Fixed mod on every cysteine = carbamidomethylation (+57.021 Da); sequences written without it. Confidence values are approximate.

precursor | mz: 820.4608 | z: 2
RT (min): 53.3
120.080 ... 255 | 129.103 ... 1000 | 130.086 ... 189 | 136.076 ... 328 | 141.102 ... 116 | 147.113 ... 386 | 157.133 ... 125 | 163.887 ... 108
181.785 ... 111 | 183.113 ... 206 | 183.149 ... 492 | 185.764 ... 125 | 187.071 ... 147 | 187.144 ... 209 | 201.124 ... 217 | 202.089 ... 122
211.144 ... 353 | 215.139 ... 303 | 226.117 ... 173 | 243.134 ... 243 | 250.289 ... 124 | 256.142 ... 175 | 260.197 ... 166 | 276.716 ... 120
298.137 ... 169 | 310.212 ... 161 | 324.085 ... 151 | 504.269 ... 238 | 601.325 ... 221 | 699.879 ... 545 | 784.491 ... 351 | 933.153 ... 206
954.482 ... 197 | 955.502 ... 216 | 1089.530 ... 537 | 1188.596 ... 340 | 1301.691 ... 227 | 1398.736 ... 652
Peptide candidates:
1) KLPLVDEVLELDEK | 90%
Mods: none
Molecular formula: C74H126N16O25
Precursor mass error: -0.6 ppm
Explained intensity: 43%
Bond coverage: 6 of 13
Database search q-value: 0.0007
Measured neutral mass: 1638.907 Da
Annotated peaks: y1-H2O at 129.10; y1-NH3 at 130.09; y1 at 147.11; internal PLV at 310.21; y4 at 504.27; y12²⁺ at 699.88; y9 at 1089.53; y10 at 1188.60; y11 at 1301.69; y12 at 1398.74

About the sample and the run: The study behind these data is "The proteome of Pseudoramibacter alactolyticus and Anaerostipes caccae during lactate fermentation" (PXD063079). The study covers Anaerostipes caccae and Pseudoramibacter alactolyticus. Recorded for this sample: material: cells; time: mid-exponential phase. Proteins were proteolysed with trypsin. For these measurements the instrument was Q Exactive and fragmentation was done by HCD.